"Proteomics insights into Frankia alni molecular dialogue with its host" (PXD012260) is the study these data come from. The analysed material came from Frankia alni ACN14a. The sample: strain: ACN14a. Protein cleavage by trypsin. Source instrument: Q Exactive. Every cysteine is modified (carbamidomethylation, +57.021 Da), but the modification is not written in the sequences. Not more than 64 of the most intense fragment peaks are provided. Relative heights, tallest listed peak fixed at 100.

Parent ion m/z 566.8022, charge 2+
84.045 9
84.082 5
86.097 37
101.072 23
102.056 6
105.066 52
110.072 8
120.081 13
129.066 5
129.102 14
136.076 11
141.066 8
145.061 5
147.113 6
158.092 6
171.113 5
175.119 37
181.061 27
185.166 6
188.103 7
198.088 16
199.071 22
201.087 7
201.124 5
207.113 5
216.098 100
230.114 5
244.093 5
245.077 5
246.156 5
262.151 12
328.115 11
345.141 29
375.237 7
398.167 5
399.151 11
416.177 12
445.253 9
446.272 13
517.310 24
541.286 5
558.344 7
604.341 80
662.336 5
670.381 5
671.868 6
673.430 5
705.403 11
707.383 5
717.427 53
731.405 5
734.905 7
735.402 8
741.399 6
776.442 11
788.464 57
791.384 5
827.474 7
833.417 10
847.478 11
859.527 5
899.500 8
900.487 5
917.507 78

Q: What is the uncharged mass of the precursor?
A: 1131.590 Da, obtained as 2 × (m/z − 1.00728).

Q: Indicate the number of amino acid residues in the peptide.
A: The peptide has 11 residues.

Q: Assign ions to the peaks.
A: E-H2O immonium (84.05) | L/I immonium (86.10) | Q immonium (101.07) | E immonium (102.06) | y1-NH3+ (158.09) | y1+ (175.12) | a2+ (188.10) | b2-H2O+ (198.09) | b2-NH3+ (199.07) | int EA (201.09) | int LS (201.12) | b2+ (216.10) | int SAA (230.11) | y2+ (262.15) | b3-NH3+ (328.12) | b3+ (345.14) | y3+ (375.24) | b4-H2O+ (398.17) | b4-NH3+ (399.15) | b4+ (416.18) | y4+ (446.27) | y5+ (517.31) | y6+ (604.34) | y7+ (717.43) | y8+ (788.46) | y9-H2O+ (899.50) | y9-NH3+ (900.49) | y9+ (917.51)

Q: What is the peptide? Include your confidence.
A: {"SQEALSAAISR": 0.99}
Further peaks fit a co-eluting peptide: GTQAAFIAQAR, charge 2, m/z 567.31; its peaks: y2+ (246.16) | y4+ (445.25) | y6+ (705.40) | y7+ (776.44) | y8+ (847.48)